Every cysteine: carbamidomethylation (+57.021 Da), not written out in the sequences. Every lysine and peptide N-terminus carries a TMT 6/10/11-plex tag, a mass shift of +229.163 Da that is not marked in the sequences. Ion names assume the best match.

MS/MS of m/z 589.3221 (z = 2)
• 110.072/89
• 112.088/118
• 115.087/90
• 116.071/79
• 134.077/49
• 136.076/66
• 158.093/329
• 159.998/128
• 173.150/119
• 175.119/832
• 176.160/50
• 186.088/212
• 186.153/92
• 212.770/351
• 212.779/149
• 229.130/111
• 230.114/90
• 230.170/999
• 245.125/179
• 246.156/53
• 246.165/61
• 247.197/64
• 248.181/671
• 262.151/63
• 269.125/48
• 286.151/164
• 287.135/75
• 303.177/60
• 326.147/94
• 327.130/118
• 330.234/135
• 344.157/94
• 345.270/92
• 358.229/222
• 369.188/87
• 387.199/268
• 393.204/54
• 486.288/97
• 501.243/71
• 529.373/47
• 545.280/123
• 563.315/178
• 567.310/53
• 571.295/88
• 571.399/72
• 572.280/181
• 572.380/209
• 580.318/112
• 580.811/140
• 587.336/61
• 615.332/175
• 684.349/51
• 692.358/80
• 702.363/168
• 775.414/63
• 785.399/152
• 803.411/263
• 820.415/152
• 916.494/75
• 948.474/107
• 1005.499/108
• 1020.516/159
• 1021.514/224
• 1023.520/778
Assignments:
m/z 175.12: y1 +R
m/z 262.15: y2 +S
m/z 563.32: y5 +STI
m/z 692.36: y6 +E
m/z 820.42: y7 +Q
m/z 358.23: b1 +Q
m/z 486.29: b2 +Q
m/z 615.33: b3 +E
m/z 702.36: b4 +S
m/z 803.41: b5 +T
m/z 916.49: b6 +I
m/z 158.09: y1-17
m/z 245.13: y2-17
m/z 684.35: b4-18
m/z 785.40: b5-18
m/z 330.23: a1
m/z 587.34: a3
m/z 775.41: a5
m/z 580.32: p-18(2+)
m/z 580.81: p-17(2+)
m/z 112.09: immonium R-17
m/z 230.17: whole tag
Peptide: QQESTISR
How sure: near certain, 99%
Elemental formula: C45[13C]4H85N14[15N]O18; Calculated monoisotopic mass: 1176.6302 Da; Error: -0.4 ppm; Intensity explained: 44%; Bonds covered: 7 of 7; Protein match: Uncharacterized protein (Synpcc7942_0130, Q31S07); Species: Synechococcus elongatus; Observed mass: 1176.630 Da

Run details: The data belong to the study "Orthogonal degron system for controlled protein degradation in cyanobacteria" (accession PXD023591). Taxonomy: Synechococcus elongatus PCC 7942 = FACHB-805. Acetone precipitation, TFE-assisted reduction/alkylation, trypsin/LysC digestion, C18 StageTip cleanup, TMT labelling and pooling; nanoLC C18 125-min gradient on Q Exactive HF-X, top-15 HCD DDA. Experimental condition: strain: PCC 7942; method: TMT labelling, nanoLC-MS/MS Q Exactive HF-X, HCD DDA; mixed conditions: uninduced, 2 h induced, 4 h induced degron system (3 replicates each). Enzymatic digestion was performed using trypsin.